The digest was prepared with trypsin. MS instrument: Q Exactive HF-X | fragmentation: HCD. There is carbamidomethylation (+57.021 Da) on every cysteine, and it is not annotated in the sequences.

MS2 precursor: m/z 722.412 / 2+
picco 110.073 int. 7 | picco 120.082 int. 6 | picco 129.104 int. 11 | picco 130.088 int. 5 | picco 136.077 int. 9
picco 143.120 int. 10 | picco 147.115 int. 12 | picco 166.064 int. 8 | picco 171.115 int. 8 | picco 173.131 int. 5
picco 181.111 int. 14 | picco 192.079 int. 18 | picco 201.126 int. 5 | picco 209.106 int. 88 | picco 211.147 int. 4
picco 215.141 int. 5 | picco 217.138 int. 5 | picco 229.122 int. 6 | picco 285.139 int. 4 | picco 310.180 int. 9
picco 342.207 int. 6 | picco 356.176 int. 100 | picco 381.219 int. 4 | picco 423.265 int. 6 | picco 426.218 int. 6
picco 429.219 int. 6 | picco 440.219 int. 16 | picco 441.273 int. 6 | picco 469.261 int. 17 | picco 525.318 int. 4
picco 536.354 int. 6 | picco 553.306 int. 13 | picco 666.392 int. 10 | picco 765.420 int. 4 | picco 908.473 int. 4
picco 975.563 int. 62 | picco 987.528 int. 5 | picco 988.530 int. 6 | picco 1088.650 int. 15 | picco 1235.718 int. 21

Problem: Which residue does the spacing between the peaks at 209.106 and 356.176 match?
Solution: The residue matching the gap of 147.070 is phenylalanine (F), residue mass 147.068.

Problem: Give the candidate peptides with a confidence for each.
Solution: AHFIPINDILYK, 0.99

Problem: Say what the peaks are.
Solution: 110.073 = immonium H | 120.082 = immonium F | 129.104 = y(1)-18 | 130.088 = y(1)-17 | 136.077 = immonium Y | 147.115 = y(1) | 181.111 = a(2) | 201.126 = internal-DI-28 | 209.106 = b(2) | 211.147 = internal-IP | 229.122 = internal-DI | 285.139 = internal-HF | 310.180 = y(2) | 342.207 = internal-DIL | 356.176 = b(3) | 423.265 = y(3) | 440.219 = internal-PIND | 469.261 = b(4) | 536.354 = y(4) | 553.306 = internal-PINDI | 666.392 = internal-PINDIL | 765.420 = y(6) | 908.473 = b(8) | 975.563 = y(8) | 1088.650 = y(9) | 1235.718 = y(10)

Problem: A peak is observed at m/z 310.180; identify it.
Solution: m/z 310.180 corresponds to y(2), i.e. the last 2 residues (YK), charge 1+.

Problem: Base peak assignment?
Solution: Ion b(3) is the peak at m/z 356.176: the first 3 residues (AHF), charge 1+.

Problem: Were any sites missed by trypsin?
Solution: No, none.

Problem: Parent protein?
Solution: SGNH/GDSL hydrolase family protein (RAK27_17810, A0AAW9K405, Carnobacterium maltaromaticum), residues 221 to 232.